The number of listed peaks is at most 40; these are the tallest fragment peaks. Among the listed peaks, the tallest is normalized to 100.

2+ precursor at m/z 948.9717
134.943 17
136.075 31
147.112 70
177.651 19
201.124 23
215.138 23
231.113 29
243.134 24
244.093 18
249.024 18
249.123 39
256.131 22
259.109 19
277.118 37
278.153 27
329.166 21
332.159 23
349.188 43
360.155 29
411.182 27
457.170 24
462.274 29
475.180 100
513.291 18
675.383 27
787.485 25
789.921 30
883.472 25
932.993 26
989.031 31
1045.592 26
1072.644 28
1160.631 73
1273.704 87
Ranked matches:
#1 EFTDMLDEEVLLLAMK	99%
Mods: none
Elemental formula: C84H137N17O28S2
Calculated mass: 1895.9260 Da
Error: +1.5 ppm
Explained intensity: 54%
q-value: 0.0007
Source protein: Dynein axonemal heavy chain 2 (TRIADDRAFT_23475, B3RUD9)
Protein positions: 1893-1908
Measured neutral mass: 1895.929 Da
Order taken from the database: E1-F2, T3-M5, E8-L12
Explained peaks:
147.112  y1
249.123  a2
259.109  b2-H2O
277.118  b2
278.153  y2
332.159  y3-NH3
349.188  y3
360.155  b3-H2O
462.274  y4
475.180  b4-H2O
1045.592  y9
1160.631  y10
1273.704  y11

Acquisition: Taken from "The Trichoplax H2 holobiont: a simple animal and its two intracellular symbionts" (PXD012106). The sample was prepared from Trichoplax sp. H2. Sample details: material: whole animals. Proteins were cut into peptides with trypsin. Fragmentation by HCD; spectra measured on Q Exactive.